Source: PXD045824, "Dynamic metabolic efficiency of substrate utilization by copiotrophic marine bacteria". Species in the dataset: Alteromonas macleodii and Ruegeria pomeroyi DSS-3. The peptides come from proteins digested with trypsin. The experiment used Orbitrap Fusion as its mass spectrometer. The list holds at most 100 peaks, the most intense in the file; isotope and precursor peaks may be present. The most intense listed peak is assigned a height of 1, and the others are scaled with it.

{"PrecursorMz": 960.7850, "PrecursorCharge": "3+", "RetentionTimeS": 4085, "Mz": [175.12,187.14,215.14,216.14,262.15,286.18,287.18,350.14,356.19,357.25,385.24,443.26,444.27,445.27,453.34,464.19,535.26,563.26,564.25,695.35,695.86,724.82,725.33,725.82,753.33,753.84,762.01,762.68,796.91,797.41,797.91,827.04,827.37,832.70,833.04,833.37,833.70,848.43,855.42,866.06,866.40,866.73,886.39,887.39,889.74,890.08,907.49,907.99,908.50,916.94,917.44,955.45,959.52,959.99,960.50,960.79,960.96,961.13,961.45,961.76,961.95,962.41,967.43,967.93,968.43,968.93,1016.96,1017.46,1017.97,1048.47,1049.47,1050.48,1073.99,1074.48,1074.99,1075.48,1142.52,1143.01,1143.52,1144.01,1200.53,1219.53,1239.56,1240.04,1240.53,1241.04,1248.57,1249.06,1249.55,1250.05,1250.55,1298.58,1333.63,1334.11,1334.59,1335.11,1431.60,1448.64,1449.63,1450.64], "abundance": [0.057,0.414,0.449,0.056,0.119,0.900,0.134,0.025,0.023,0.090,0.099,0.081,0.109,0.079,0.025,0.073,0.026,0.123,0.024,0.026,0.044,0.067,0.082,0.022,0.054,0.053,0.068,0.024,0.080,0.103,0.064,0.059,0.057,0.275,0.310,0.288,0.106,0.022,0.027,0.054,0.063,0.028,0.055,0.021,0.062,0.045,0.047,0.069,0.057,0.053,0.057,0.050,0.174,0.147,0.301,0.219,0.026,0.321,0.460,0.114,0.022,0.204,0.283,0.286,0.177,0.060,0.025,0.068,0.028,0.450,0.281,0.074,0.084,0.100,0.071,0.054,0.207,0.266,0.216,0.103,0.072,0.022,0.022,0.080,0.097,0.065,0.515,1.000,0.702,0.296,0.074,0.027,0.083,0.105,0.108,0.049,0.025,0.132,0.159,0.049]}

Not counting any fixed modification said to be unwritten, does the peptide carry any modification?
Nope.

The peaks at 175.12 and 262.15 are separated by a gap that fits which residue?
A difference of 87.03 is observed; it matches serine (S), residue mass 87.03.

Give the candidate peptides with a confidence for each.
TIAVPDHNVPTTEGREDPAQMTEESR
Assignment confidence: very high
Alternatives: none in contention

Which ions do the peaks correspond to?
y1+	175.12
a2+	187.14
b2+	215.14
b2+ 13C	216.14
y2+	262.15
b3+	286.18
b3+ 13C	287.18
PDH internal	350.14
a4+	357.25
b4+	385.24
PDHN internal	464.19
PDHNV internal	563.26
PDHNV internal 13C	564.25
y12++	724.82
y13++	753.33
y13++ 13C	753.84
b8+	848.43
b17++	916.94
b17++ 13C	917.44
p+++	960.79
p+++ 13C	961.13
y17++	967.43
y17++ 13C	967.93
y17++ 13C2	968.43
y17++ 13C3	968.93
y18++	1016.96
y9+	1048.47
y9+ 13C	1049.47
y19++	1073.99
y19++ 13C	1074.48
y19++ 13C2	1074.99
y19++ 13C3	1075.48
y20++	1142.52
y20++ 13C	1143.01
y20++ 13C2	1143.52
y20++ 13C3	1144.01
y22-NH3++	1240.04
y22++	1248.57
y22++ 13C	1249.06
y22++ 13C2	1249.55
y22++ 13C3	1250.05
y12+	1448.64
y12+ 13C	1449.63
y12+ 13C2	1450.64

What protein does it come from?
3-isopropylmalate dehydratase large subunit (leuC, Q5LX06, Ruegeria pomeroyi), residues 58 to 83.

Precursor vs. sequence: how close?
theoretical_mz=960.7858; error=-0.8 ppm.